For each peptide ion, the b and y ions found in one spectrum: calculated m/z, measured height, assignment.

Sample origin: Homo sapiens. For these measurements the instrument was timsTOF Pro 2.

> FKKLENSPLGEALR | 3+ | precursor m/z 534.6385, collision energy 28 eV
329.70	12	y(6)^2+
359.24	12	y(3)
378.22	47	y(7)^2+
380.72	20	b(6)^2+
424.24	14	b(7)^2+
472.76	22	b(8)^2+
488.28	14	y(4)
517.35	4	b(4)
529.31	10	b(9)^2+
545.30	100	y(5)
646.39	5	b(5)
658.39	72	y(6)
663.87	9	y(12)^2+
727.92	4	y(13)^2+
755.44	20	y(7)
760.44	21	b(6)
842.47	5	y(8)
847.47	4	b(7)
1114.63	21	b(10)
1198.64	15	y(11)
1243.67	4	b(11)

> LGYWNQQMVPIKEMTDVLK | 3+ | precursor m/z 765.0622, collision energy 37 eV
334.18	100	b(3)
474.29	43	y(4)
482.26	19	y(8)^2+
520.26	35	b(4)
575.34	9	y(5)
587.33	41	y(10)^2+
634.30	21	b(5)
636.87	52	y(11)^2+
706.38	9	y(6)
762.36	9	b(6)
766.41	50	y(13)^2+
830.44	33	y(14)^2+
835.42	22	y(7)
887.47	10	y(15)^2+
890.42	18	b(7)
963.52	33	y(8)
980.51	26	y(16)^2+
1021.46	30	b(8)
1062.04	43	y(17)^2+
1076.60	9	y(9)
1090.55	40	y(18)^2+
1120.52	10	b(9)
1173.65	41	y(10)
1272.72	10	y(11)
1403.76	17	y(12)

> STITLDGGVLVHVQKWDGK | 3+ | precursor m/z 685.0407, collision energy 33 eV
302.17	53	b(3)
403.22	42	b(4)
499.26	37	y(8)^2+
505.24	88	y(4)
548.80	46	y(9)^2+
605.34	31	y(10)^2+
633.34	39	y(5)
654.87	40	y(11)^2+
683.39	100	y(12)^2+
711.90	51	y(13)^2+
745.37	17	b(8)
761.39	8	y(6)
769.41	85	y(14)^2+
825.95	66	y(15)^2+
860.46	28	y(7)
876.48	81	y(16)^2+
933.02	28	y(17)^2+
997.52	42	y(8)
1096.59	34	y(9)
1209.67	50	y(10)

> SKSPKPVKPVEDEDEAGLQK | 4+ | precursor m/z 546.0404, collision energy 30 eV
388.26	64	y(3)
426.77	84	b(8)^2+
445.28	38	y(4)
516.31	100	y(5)
528.31	56	b(5)
645.36	28	y(6)
646.86	14	b(12)^2+
760.38	14	y(7)
768.90	14	b(14)^2+
778.89	32	y(14)^2+
1048.65	30	b(10)

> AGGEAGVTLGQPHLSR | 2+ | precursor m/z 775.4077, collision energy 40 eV
262.15	18	y(2)
315.13	34	b(4)
375.24	46	y(3)
386.17	26	b(5)
443.19	78	b(6)
512.29	8	y(4)
542.26	27	b(7)
609.35	78	y(5)
643.30	48	b(8)
737.41	21	y(6)
756.39	45	b(9)
794.43	68	y(7)
813.41	14	b(10)
907.51	8	y(8)
941.47	18	b(11)
1008.56	100	y(9)
1107.63	16	y(10)
1164.65	67	y(11)
1175.58	8	b(13)
1235.69	41	y(12)

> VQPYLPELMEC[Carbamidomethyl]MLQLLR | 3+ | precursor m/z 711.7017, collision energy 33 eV
288.20	100	y(2)
401.29	45	y(3)
467.25	79	y(7)^2+
488.25	47	b(4)
529.35	12	y(4)
597.30	11	y(9)^2+
601.33	77	b(5)
642.43	69	y(5)
718.36	10	y(11)^2+
766.89	64	y(12)^2+
773.47	24	y(6)
823.43	11	y(13)^2+
827.43	25	b(7)
933.50	39	y(7)
940.51	82	b(8)
953.49	35	y(15)^2+
1062.54	45	y(8)
1200.60	23	b(10)
1435.71	11	y(11)
1491.67	21	b(12)
1532.76	46	y(12)

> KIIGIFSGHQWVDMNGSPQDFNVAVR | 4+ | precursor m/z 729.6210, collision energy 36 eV
345.22	72	y(3)
412.29	12	b(4)
444.29	65	y(4)
523.27	75	y(9)^2+
525.38	100	b(5)
541.31	35	b(10)^2+
558.34	25	y(5)
595.30	83	y(11)^2+
634.35	62	b(11)^2+
672.44	48	b(6)
683.89	55	b(12)^2+
705.40	34	y(6)
741.40	59	b(13)^2+
759.48	51	b(7)
820.43	18	y(7)
863.94	41	b(15)^2+
892.45	11	b(16)^2+
948.49	11	y(8)
1045.54	62	y(9)
1081.62	14	b(10)
1366.76	12	b(12)